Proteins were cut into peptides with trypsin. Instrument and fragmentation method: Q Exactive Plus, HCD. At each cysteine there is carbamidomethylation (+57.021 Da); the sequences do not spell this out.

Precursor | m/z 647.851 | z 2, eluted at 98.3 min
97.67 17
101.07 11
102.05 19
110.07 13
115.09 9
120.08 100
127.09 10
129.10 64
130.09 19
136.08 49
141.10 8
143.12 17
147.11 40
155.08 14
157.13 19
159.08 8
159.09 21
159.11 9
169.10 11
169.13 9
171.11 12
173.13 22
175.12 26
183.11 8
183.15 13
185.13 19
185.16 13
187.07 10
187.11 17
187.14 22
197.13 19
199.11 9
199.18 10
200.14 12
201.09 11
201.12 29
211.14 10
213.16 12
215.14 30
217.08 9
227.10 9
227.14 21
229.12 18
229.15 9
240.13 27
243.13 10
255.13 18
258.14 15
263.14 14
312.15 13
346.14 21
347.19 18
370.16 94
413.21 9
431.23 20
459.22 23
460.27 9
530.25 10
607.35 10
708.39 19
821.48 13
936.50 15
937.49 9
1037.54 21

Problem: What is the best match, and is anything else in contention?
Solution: GSLTDLTFIAEK
Reliability: near certain
Alternative assignments: -

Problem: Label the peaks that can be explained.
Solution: {"imm F": 120.08, "y1-H2O": 129.10, "y1": 147.11, "b3-H2O": 240.13, "y9": 1037.54, "y1-NH3": 130.09, "y6": 708.39, "imm E": 102.05, "y3": 347.19, "y8": 936.50, "b3": 258.14, "y7": 821.48, "y5": 607.35, "y4": 460.27}

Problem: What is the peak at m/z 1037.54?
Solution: The peak at m/z 1037.54 comes from y9, that is, the last 9 residues (TDLTFIAEK), charge 1+.